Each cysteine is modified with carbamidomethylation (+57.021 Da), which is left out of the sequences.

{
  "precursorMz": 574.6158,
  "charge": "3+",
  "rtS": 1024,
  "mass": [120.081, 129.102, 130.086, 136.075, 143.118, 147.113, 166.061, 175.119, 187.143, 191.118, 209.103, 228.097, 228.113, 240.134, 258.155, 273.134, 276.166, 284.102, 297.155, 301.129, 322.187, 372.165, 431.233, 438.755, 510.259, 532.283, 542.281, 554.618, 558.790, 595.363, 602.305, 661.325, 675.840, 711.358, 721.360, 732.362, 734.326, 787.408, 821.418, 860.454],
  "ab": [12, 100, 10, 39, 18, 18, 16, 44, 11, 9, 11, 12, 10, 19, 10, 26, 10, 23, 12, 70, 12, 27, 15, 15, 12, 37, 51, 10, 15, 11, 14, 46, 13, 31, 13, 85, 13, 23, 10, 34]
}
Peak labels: 175.119 = y1 | 431.233 = y4 | 532.283 = y5 | 661.325 = y6 | 732.362 = y7 | 860.454 = y8 | 558.790 = y11++ | 602.305 = y12++ | 675.840 = y13++ | 711.358 = y14++ | 301.129 = b2 | 372.165 = b3 | 734.326 = b7 | 273.134 = a2 | 209.103 = int(HA) | 120.081 = Imm-F | 136.075 = Imm-Y
Putative peptide: YHAFSGAQKAETAANR - 0.99
Chemical formula: C74H112N24O24
Matched intensity: 55%
Neutral mass: 1720.826 Da
Stretches of unproven order: Y1-H2, G6-A7, A13-N15

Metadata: Taxonomy: Homo sapiens. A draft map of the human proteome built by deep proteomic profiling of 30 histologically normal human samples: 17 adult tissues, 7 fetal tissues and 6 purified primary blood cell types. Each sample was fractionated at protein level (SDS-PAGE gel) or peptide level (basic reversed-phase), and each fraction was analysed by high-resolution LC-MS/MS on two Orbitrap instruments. Fragmentation: HCD.